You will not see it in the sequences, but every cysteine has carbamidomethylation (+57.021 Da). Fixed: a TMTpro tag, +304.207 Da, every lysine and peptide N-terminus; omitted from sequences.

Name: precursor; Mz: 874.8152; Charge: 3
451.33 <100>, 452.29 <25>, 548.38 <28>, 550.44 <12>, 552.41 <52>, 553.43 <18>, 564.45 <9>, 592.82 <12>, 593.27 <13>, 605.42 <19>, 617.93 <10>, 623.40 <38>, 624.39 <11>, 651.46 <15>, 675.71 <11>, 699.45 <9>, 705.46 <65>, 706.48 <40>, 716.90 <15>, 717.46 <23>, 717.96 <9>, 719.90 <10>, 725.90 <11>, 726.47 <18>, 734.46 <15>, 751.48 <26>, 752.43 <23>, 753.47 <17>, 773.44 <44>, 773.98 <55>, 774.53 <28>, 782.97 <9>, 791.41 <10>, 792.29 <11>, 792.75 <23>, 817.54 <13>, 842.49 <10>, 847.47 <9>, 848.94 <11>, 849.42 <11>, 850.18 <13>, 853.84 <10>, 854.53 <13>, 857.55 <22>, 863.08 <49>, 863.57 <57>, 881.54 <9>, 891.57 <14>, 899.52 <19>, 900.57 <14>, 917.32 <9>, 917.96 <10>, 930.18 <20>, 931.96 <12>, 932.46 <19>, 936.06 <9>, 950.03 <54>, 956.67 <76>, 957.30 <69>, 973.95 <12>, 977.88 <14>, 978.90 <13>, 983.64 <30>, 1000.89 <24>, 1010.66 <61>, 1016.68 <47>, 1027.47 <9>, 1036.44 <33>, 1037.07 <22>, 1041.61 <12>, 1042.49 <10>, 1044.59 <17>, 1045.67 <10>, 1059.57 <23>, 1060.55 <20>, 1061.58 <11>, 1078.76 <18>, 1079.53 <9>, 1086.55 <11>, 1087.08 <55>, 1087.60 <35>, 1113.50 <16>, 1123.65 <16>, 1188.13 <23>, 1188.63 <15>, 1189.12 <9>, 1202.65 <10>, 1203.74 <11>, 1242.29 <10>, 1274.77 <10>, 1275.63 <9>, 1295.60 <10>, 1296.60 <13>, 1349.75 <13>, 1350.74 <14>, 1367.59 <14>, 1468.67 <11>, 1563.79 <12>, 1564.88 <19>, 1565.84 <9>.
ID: SISIPELSAFTLCFEATK
Estimated probability: 99%
Also possible: none
Modified residues: only the fixed ones
Molecular formula: C107[13C]14H194N22[15N]4O35S
Explained intensity: 29%
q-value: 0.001
Protein match: Adhesion G-protein coupled receptor G6 (ADGRG6, Q86SQ4)
Position in protein: 174-191
Organism: Homo sapiens
Measured neutral mass: 2621.424 Da
Peak assignments: {"451.33": "y(1)", "452.29": "y(1) isotope", "552.41": "y(2)", "553.43": "y(2) isotope", "605.42": "y(3)-H2O", "623.40": "y(3)", "624.39": "y(3) isotope", "705.46": "b(4)", "725.90": "b(11)++", "734.46": "y(4)-H2O", "752.43": "y(4)", "773.44": "b(12)-H2O++", "881.54": "y(5)-H2O", "899.52": "y(5)", "900.57": "y(5) isotope", "936.06": "b(14)++", "1036.44": "b(16)++", "1044.59": "b(7)", "1045.67": "b(7) isotope", "1059.57": "y(6)", "1060.55": "y(6) isotope", "1086.55": "b(17)++", "1202.65": "b(9)", "1349.75": "b(10)"}

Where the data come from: The sample was taken from Homo sapiens. Recorded for this sample: material: cultured cells; mixed conditions: mesothelioma patient-derived cell lines 7T, 8T, 13T and healthy primary control cells. Protease for the digest: trypsin. The instrument in this experiment was Orbitrap Fusion Lumos; ions were fragmented by CID. The fragment scans are low resolution (about ±0.5 m/z).